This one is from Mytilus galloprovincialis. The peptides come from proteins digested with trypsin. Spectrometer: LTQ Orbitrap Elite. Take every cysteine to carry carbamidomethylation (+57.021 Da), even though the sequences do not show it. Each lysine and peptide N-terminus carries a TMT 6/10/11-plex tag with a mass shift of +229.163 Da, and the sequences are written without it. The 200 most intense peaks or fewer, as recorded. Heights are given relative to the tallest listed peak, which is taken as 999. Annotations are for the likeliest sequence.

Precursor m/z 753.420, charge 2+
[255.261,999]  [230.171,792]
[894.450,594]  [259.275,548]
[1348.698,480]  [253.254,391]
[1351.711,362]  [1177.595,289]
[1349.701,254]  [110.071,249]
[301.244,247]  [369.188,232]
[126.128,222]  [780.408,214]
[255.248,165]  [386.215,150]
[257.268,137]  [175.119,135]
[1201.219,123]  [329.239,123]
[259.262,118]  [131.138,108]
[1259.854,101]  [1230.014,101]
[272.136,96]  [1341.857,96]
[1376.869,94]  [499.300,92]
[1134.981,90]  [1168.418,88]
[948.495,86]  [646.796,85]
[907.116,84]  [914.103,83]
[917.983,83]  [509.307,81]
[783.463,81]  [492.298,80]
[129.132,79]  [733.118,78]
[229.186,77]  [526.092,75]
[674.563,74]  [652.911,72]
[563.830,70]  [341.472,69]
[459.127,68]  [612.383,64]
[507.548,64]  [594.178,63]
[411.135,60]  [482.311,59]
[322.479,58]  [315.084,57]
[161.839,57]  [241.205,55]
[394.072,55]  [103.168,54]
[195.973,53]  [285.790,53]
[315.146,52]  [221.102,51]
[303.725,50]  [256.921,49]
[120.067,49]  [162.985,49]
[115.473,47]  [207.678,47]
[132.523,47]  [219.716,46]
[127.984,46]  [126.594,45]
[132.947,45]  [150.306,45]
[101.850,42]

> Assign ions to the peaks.
- y1, 175.119
- y3, 386.215
- y4, 499.300
- y5, 612.383
- y11, 1177.595
- b1, 329.239
- b2, 492.298
- b6, 780.408
- b7, 894.450
- y2-NH3, 272.136
- y3-NH3, 369.188
- a1, 301.244
- intact tag, 230.171
- reporter, 126.128
- reporter, 129.132
- reporter, 131.138

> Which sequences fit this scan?
VYGGSSNLIPNR 99%

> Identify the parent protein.
Uncharacterized protein (MGAL_10B071617, A0A8B6BS24), residues 242 to 253.

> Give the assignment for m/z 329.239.
The peak at m/z 329.239 is the ion b1, which here means the first residue (V), charge 1+.

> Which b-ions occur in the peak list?
b1, b2, b6 and b7.

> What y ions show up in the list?
y1, y3, y4, y5 and y11.